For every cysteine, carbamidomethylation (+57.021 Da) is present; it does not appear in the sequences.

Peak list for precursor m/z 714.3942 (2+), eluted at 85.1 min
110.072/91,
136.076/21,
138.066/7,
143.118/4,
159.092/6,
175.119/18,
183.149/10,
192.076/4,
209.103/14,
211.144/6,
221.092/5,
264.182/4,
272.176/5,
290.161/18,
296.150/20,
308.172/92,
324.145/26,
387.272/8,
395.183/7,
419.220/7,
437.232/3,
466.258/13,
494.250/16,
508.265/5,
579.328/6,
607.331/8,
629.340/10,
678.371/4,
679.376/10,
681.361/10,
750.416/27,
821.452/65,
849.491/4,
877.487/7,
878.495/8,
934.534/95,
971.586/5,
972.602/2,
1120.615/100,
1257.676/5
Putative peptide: VAHWLAAYELVR (confidence 99%)
Modifications: none
Elemental formula: C68H102N18O16
Mass error: +1.2 ppm
Backbone bonds with an ion: 8 of 11
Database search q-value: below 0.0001
Peak identities: immonium H = 110.072, immonium Y = 136.076, a2 = 143.118, immonium W = 159.092, y1 = 175.119, int AH = 209.103, b3-H2O = 290.161, int HW-CO = 296.150, b3 = 308.172, int HW = 324.145, y3 = 387.272, int AHW = 395.183, int HWL = 437.232, a4 = 466.258, b4 = 494.250, int AHWL = 508.265, b5 = 607.331, y10²⁺ = 629.340, b6 = 678.371, y5 = 679.376, y6 = 750.416, y7 = 821.452, y8 = 934.534, y9 = 1120.615, y10 = 1257.676

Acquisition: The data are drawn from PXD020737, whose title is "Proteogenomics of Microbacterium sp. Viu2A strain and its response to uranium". The biological source of the sample is Microbacterium sp. The sample: strain: Viu2A. Digestion: trypsin. These spectra were measured on Q Exactive HF.